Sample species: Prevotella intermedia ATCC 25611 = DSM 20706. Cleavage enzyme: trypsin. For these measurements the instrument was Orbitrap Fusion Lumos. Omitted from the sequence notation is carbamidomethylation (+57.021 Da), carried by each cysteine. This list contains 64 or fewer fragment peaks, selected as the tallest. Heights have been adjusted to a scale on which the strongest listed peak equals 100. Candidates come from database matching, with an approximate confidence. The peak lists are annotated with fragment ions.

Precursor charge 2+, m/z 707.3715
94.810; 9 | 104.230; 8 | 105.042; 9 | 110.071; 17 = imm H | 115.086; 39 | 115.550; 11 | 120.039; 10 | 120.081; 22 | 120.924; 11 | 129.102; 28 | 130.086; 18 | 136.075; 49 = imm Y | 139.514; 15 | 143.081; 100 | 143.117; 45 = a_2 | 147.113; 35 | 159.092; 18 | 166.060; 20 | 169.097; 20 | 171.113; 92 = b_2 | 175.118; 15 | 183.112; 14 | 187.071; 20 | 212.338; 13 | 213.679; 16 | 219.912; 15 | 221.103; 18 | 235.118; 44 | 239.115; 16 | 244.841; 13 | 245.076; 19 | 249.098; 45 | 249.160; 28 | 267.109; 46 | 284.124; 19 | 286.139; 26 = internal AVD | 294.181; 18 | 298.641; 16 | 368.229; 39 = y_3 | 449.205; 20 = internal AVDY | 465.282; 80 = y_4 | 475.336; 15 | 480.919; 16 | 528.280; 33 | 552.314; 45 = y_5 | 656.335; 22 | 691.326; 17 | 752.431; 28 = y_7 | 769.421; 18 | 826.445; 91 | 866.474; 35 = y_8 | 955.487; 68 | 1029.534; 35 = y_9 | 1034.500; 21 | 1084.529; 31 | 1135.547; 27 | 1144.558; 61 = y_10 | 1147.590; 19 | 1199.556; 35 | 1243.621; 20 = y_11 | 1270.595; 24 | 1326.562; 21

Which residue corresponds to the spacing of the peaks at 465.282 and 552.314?
Subtraction gives 87.032, which matches the residue mass of serine (S) (87.032).

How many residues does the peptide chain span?
13 amino acid residues.

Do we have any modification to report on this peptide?
Modifications to report: none.

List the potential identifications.
VAVDYNSLSPHLV
Certainty: almost certain

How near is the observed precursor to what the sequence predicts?
From the calculated m/z, 707.3723, an error of -1.1 ppm follows.

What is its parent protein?
Penicillin-binding protein 1A (PIOMA14_II_0073, A0A0T7ANJ1), residues 73 to 85; number of other genes with the same peptide: 11.

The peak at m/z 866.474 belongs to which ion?
m/z 866.474 is assigned as y_8, that is, the last 8 residues (NSLSPHLV), charge 1+.

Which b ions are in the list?
b2.